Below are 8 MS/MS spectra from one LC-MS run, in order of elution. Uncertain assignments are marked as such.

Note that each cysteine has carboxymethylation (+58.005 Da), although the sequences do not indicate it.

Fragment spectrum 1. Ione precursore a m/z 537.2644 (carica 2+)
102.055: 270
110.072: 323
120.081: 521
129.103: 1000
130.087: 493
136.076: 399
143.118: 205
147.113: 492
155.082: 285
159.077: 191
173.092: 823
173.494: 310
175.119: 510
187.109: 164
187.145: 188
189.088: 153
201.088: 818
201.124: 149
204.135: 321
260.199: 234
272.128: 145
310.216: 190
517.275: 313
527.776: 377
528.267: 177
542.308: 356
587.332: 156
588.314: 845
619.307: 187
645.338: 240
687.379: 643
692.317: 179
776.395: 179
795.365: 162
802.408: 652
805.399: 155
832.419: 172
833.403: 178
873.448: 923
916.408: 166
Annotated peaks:
102.055  E immonium
173.092  a2
175.119  y1
201.088  b2
272.128  b3
517.275  y4
528.267  precursor-H2O++
588.314  y5
687.379  y6
802.408  y7
873.448  y8
Proposed peptides:
- AEADVAS[+27.9949]LNR (85%)
- anything else (15%)
Theoretical neutral mass: 1072.5149 Da; Cleavages seen: 6 of 9; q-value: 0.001; Order not shown by the fragments: A1-E2, S7-N9

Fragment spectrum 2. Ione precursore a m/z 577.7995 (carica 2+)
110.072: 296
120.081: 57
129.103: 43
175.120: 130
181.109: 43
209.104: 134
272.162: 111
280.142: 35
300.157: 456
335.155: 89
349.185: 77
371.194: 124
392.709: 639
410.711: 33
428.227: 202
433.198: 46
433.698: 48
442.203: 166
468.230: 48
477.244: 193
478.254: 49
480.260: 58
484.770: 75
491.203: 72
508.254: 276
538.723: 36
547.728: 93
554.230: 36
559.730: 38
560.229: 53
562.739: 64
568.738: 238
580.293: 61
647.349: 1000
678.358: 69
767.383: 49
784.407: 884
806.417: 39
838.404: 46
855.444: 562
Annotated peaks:
110.072  H immonium
175.120  y1
181.109  internal AH-CO
209.104  internal AH
272.162  a3
280.142  internal AHA
300.157  b3
349.185  y3
371.194  b4
392.709  y7++
428.227  y8++
477.244  y4
480.260  a5
484.770  y9++
508.254  b5
647.349  y6
678.358  b7
767.383  y7-NH3
784.407  y7
806.417  b8
855.444  y8
Proposed peptides:
- [+27.9949]-SALAHAVQSSR (85%)
- S[+27.9949]ALAHAVQSSR (5%)
Theoretical neutral mass: 1153.5840 Da; Cleavages seen: 7 of 10; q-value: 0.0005; Order not shown by the fragments: S1-A2, A6-V7

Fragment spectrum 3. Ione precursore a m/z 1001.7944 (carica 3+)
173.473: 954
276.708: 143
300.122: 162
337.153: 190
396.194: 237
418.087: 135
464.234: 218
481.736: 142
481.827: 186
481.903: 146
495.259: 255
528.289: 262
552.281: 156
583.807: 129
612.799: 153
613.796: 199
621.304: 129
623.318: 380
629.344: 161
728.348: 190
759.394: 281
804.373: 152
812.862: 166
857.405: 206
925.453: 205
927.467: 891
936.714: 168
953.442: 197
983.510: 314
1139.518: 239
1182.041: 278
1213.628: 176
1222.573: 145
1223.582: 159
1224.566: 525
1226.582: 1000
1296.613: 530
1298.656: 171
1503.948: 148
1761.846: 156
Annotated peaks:
300.122  internal GEP[+15.9949]
396.194  b5
464.234  y10++
495.259  b6
528.289  y6
552.281  b7
613.796  y13++
623.318  b8
629.344  y7
927.467  y10
1182.041  y25-H2O++
1226.582  y13
Proposed peptides:
- GPP[+15.9949]GAVGAP[+15.9949]GPQGFQGP[+15.9949]AGEP[+15.9949]GEP[+15.9949]GQTGPAGAR (20%)
- GPP[+15.9949]GAVGAP[+15.9949]GP[+15.9949]QGFQGPAGEP[+15.9949]GEP[+15.9949]GQTGPAGAR (15%)
- anything else (65%)

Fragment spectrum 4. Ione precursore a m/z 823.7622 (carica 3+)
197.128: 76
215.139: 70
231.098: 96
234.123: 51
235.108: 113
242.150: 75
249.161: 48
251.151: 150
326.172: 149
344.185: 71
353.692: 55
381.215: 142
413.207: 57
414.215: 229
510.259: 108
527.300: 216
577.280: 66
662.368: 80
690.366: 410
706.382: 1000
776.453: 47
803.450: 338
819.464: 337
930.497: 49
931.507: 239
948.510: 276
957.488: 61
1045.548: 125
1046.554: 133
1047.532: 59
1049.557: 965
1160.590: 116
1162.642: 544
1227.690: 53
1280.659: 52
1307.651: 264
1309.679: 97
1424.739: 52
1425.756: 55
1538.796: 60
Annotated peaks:
197.128  internal PV
215.139  internal IT
231.098  internal TE
235.108  internal SF
242.150  internal LQ
251.151  b2
326.172  internal PVE
344.185  internal ITE
353.692  y6++
381.215  y3
413.207  internal PVES
414.215  b3
510.259  y4
527.300  b4
577.280  internal HYLY
662.368  a5
690.366  b5
706.382  y6
803.450  b6
819.464  y7
930.497  y8-H2O
931.507  b7
948.510  y8
1045.548  b8
1046.554  b8 M+1
1049.557  y9
1160.590  b9
1162.642  y10
1307.651  b10
1424.739  y12
1538.796  y13
Proposed peptides:
- IHYLYLQNN[+0.9840]FITELPVESFK (85%)
- IHYLYLQN[+0.9840]NFITELPVESFK (10%)
Theoretical neutral mass: 2468.2628 Da; Cleavages seen: 15 of 19; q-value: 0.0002; Protein match: Proline and arginine rich end leucine rich repeat protein (PRELP, A0A8D0N186); Order not shown by the fragments: I1-H2, P15-V16, S18-K20

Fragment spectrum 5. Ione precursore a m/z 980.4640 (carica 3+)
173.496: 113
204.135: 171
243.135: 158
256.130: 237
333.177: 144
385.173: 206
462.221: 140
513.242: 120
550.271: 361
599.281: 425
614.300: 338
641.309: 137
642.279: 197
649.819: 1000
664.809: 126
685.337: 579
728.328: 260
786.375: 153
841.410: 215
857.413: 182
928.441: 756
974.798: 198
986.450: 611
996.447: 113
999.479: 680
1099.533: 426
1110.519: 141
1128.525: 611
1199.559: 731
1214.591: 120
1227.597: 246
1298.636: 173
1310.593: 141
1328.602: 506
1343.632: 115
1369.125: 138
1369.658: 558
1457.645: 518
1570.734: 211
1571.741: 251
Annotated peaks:
204.135  y2
243.135  internal EI
256.130  b2
333.177  y3
385.173  b3
462.221  y4
550.271  b9++
599.281  y5
614.300  b10++
641.309  b11-NH3++
642.279  b5
649.819  b11++
664.809  y12++
685.337  b12++
728.328  y6
841.410  y7
857.413  b7
928.441  y8
974.798  precursor-NH3+++
986.450  b8
999.479  y9
1099.533  b9
1110.519  y10-H2O
1128.525  y10
1199.559  y11
1227.597  b10
1298.636  b11
1310.593  y12-H2O
1328.602  y12
1369.658  b12
1457.645  y13
1570.734  y14
1571.741  y14 M+1
Proposed peptides:
- [+27.9949]-QVEQEKSEIQAALEEAEASLEHEEGK (90%)
Theoretical neutral mass: 2938.3680 Da; Cleavages seen: 21 of 25; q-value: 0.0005; Order not shown by the fragments: Q1-V2, Q4-E5, K6-S7, G25-K26

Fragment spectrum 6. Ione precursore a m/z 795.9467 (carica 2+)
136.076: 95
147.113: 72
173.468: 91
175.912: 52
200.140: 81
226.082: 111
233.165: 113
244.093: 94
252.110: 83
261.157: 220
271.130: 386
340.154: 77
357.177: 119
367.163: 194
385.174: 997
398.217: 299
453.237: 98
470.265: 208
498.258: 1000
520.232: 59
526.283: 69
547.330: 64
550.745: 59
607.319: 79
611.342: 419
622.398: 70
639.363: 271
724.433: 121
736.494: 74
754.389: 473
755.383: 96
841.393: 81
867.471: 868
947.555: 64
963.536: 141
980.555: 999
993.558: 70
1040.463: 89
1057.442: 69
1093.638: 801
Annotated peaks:
147.113  y1
226.082  internal EN-H2O
244.093  internal EN
252.110  internal HN
261.157  y2
271.130  b2
357.177  a3
367.163  b3-H2O
385.174  b3
398.217  y3
470.265  a4
498.258  b4
547.330  y9++
611.342  b5
639.363  y5
724.433  b6
754.389  y6
867.471  y7
963.536  y8-NH3
980.555  y8
1093.638  y9
Proposed peptides:
- [+27.9949]-LENLLLLDLQHNK (90%)
Theoretical neutral mass: 1589.8777 Da; Cleavages seen: 10 of 12; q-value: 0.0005; Protein match: Proline and arginine rich end leucine rich repeat protein (PRELP, A0A8D0N186); Order not shown by the fragments: L1-E2, L9-Q10

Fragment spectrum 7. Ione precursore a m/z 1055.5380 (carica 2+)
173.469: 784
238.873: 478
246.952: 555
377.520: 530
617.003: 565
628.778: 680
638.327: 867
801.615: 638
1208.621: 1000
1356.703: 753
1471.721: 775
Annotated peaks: none made
Proposed peptides: unknown

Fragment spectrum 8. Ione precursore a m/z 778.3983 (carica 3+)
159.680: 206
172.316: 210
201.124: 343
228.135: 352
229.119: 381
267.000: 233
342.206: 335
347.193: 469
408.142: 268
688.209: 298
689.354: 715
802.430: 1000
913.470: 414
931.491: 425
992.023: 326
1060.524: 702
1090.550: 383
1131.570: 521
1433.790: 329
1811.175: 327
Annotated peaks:
201.124  internal LD-CO
228.135  b2
229.119  internal LD
342.206  internal LLD
347.193  y3
408.142  internal DYE
689.354  y6
802.430  y7
913.470  y8-H2O
931.491  y8
1060.524  y9
1131.570  y10
Proposed peptides:
- LNLLDLDYELAEQ[+0.9840]LDNIAEK (85%)
- anything else (15%)
Theoretical neutral mass: 2332.1686 Da; Cleavages seen: 7 of 19; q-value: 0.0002; Order not shown by the fragments: L1-N2, L3-L10, D15-I17, A18-K20

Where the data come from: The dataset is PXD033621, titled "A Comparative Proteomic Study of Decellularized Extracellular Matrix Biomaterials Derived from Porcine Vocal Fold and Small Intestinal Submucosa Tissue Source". This one is from Sus scrofa. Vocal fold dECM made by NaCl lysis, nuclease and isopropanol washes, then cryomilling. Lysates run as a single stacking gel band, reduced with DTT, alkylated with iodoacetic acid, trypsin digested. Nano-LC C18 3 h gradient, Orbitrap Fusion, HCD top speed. Sample details: material: vocal fold; treatment: decellularized. Proteins were proteolysed with trypsin. Analysis was carried out on Orbitrap Fusion.